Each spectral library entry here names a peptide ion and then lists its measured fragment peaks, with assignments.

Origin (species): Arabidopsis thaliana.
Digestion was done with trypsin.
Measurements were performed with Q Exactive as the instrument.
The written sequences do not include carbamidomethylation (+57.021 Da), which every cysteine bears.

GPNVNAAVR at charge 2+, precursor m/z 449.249
68.819 / 127, 68.823 / 122, 70.066 / 856 "imm P", 70.069 / 65,
71.086 / 194, 72.082 / 168 "imm V", 73.048 / 86, 85.102 / 108,
86.097 / 110, 87.056 / 786 "imm N", 88.040 / 72, 91.058 / 137,
93.055 / 85, 98.984 / 589, 105.034 / 81, 127.087 / 861 "a2",
129.102 / 83, 149.023 / 109, 155.081 / 427 "b2", 167.055 / 66,
171.099 / 190, 175.119 / 286 "y1", 186.124 / 115, 197.013 / 107,
208.954 / 382, 210.950 / 376, 212.103 / 143 "internal PN", 212.947 / 122,
219.089 / 65, 233.080 / 91, 251.923 / 69, 252.098 / 168 "b3-NH3",
269.124 / 349 "b3", 274.189 / 86 "y2", 301.142 / 84, 320.920 / 250,
322.917 / 139, 323.114 / 110, 340.197 / 319 "a4", 341.126 / 66,
345.226 / 258 "y3", 361.025 / 311, 363.024 / 344, 368.193 / 132 "b4",
385.753 / 71, 396.583 / 73, 403.215 / 73, 412.225 / 140 "y8-NH3^2+",
416.262 / 399 "y4", 420.738 / 276 "y8^2+", 431.731 / 111, 432.884 / 84,
440.735 / 116 "prec-NH3^2+", 465.210 / 67 "b5-NH3", 513.276 / 121 "y5-NH3", 530.304 / 999 "y5",
566.608 / 71, 578.219 / 68, 629.372 / 499 "y6", 639.360 / 103,
726.388 / 95 "y7-NH3", 743.414 / 371 "y7", 754.371 / 68, 757.410 / 70
Reliability: 0.99